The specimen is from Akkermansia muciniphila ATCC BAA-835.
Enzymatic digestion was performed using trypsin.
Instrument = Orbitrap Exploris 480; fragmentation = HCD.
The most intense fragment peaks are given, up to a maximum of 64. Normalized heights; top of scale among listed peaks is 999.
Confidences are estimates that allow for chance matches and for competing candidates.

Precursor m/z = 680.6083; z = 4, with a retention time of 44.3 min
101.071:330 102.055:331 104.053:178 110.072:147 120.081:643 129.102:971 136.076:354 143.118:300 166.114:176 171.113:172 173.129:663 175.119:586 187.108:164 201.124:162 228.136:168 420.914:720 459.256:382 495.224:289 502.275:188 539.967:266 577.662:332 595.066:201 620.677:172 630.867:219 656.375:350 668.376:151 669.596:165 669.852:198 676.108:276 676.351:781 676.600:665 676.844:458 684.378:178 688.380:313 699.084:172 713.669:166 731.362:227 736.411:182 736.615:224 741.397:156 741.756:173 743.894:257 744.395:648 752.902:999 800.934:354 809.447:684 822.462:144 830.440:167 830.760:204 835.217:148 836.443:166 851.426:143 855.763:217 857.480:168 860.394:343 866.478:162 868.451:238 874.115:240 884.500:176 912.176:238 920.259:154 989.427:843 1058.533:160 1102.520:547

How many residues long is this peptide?
A total of 22 residues.

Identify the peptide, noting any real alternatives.
VNERTMEELLEDYNRLIAQARR (confidence 0.99)

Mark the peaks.
y12^2 at 752.90 | b8 at 989.43 | precursor-NH3^4 at 676.35 | y10^3 at 420.91 | y13^2 at 809.45 | precursor-NH3^4+i at 676.60 | y12-NH3^2 at 744.40 | y1 at 175.12 | b9 at 1102.52 | precursor-NH3^4+2i at 676.84 | y11^3 at 459.26 | Y immonium at 136.08 | y13-NH3^2 at 800.93 | b7 at 860.39 | y14^3 at 577.66 | E immonium at 102.06 | Q immonium at 101.07 | y11^2 at 688.38 | b8^2 at 495.22 | precursor-H2O^4 at 676.11 | y13^3 at 539.97 | y12-H2O^2 at 743.89 | y21^3 at 874.12 | y10^2 at 630.87 | y19^4 at 595.07 | y12^3 at 502.28 | M immonium at 104.05 | y2^2 at 166.11 | y15^3 at 620.68 | y14-NH3^2 at 857.48 | y5^3 at 201.12